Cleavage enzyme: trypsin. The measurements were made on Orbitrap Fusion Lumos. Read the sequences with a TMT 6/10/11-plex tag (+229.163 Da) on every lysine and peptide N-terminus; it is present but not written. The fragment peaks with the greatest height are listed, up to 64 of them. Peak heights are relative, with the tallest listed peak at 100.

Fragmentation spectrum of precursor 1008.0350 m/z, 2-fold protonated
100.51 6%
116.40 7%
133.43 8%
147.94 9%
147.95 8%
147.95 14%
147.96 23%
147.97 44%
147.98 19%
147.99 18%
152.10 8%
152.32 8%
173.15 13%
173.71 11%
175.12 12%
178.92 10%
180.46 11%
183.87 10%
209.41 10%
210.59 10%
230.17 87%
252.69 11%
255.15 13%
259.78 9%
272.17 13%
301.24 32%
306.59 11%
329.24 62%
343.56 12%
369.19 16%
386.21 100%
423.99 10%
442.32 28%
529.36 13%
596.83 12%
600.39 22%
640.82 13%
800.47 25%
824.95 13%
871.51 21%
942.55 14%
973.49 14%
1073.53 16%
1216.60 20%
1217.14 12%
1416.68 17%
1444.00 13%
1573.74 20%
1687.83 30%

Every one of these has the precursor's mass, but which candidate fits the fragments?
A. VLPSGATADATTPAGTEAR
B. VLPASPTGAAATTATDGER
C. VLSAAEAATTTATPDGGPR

The answer is VLSAAEAATTTATPDGGPR, option C. How many b and y ions match? 4 for A, 4 for B and 12 for C.

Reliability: confident
What each peak is:
y1 175.12
intact tag 230.17
y2-NH3 255.15
y2 272.17
a1 301.24
b1 329.24
y4-NH3 369.19
y4 386.21
b2 442.32
b3 529.36
b4 600.39
b6 800.47
b7 871.51
b8 942.55
y11 1073.53
y17 1573.74